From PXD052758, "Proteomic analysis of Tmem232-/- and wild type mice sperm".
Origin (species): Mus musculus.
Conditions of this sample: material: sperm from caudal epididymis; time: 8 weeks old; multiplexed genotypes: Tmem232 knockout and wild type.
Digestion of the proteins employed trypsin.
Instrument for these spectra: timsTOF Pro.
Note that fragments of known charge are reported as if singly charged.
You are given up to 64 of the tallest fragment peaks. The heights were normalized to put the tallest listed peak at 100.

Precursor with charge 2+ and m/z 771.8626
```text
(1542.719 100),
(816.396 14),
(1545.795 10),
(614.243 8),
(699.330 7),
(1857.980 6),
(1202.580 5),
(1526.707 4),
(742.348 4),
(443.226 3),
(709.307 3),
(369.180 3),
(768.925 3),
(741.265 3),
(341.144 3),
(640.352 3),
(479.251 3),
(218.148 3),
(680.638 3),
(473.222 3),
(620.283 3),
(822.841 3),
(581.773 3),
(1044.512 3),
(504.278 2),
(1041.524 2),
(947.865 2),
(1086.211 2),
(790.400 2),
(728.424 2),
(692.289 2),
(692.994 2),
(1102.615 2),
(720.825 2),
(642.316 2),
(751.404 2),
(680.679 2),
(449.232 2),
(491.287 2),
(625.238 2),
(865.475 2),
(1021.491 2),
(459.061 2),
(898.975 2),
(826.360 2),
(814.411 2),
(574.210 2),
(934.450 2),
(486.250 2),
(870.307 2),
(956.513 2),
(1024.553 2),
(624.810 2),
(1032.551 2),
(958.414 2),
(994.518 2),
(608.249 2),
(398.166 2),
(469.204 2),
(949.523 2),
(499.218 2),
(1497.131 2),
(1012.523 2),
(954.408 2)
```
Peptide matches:
* PGGEGTDLPVGDWSR - 0.85
Bond coverage: 6 of 14 | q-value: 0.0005 | Observed mass: 1541.711 Da
Labelled peaks: 620.283 = y5, 816.396 = y7, 1044.512 = y9, 1202.580 = y11, 341.144 = b4, 398.166 = b5, 499.218 = b6, 614.243 = b7, 709.307 = b8-H2O, 1542.719 = precursor